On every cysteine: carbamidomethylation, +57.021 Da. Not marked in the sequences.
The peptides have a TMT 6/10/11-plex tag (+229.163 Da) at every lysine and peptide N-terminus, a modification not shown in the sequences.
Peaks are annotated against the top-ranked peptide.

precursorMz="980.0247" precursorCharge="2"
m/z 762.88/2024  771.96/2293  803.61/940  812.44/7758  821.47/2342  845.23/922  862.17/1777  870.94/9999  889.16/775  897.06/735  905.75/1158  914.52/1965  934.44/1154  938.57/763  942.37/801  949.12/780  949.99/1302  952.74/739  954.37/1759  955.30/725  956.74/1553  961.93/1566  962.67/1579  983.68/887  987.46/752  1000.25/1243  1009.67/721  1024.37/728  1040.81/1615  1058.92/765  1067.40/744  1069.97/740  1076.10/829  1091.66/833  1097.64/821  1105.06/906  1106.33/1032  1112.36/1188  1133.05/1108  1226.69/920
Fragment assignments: {"b9": 1226.69, "b7": 983.68, "b8": 1097.64}
First choice: LIVDEAINEDNSVVSL (medium, 75%)
Neutral mass: 1958.035 Da

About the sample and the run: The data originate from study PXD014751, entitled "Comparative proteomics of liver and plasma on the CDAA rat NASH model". The sample analysed here came from Rattus norvegicus. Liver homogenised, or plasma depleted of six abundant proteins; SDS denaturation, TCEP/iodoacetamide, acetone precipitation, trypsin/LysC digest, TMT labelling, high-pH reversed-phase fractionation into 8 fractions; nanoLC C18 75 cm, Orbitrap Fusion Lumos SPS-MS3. The sample: strain: Han Wistar (RjHan:WI); time: 12 weeks on diet; diet: CDAA and CSAA animals mixed in one TMT plex. Protein digestion was performed with trypsin. Spectra were acquired by CID fragmentation; the instrument was Orbitrap Fusion Lumos. The fragment scans are low resolution (about ±0.5 m/z).